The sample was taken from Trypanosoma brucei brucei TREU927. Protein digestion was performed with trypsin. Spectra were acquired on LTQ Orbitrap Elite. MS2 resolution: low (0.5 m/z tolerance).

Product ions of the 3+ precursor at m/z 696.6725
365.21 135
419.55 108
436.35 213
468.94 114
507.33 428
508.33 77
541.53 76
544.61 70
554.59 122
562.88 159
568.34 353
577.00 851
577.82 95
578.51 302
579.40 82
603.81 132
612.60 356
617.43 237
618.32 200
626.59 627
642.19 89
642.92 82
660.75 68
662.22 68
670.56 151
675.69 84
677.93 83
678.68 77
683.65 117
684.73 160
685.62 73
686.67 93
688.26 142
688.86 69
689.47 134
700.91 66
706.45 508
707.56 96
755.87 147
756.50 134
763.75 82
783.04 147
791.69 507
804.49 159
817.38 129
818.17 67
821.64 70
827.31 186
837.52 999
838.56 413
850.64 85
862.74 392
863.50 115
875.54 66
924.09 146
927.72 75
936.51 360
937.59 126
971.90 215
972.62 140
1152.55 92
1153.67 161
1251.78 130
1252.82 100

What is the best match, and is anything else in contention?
{"FGADHYIYNAVMQAAAFAK": "99%"}

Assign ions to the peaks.
365.21 → y3
419.55 → y8^2
436.35 → y4
468.94 → y9^2
507.33 → y5
508.33 → y5 M+1
541.53 → b9^2
577.00 → b10^2
578.51 → y6
579.40 → y6 M+1
617.43 → b11-H2O^2
626.59 → b11^2
642.92 → y12^2
706.45 → y7
707.56 → y7 M+1
755.87 → b13^2
791.69 → b14^2
804.49 → b7
837.52 → y8
838.56 → y8 M+1
862.74 → b16^2
1152.55 → b10
1251.78 → b11
1252.82 → b11 M+1

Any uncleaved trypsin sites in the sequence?
No.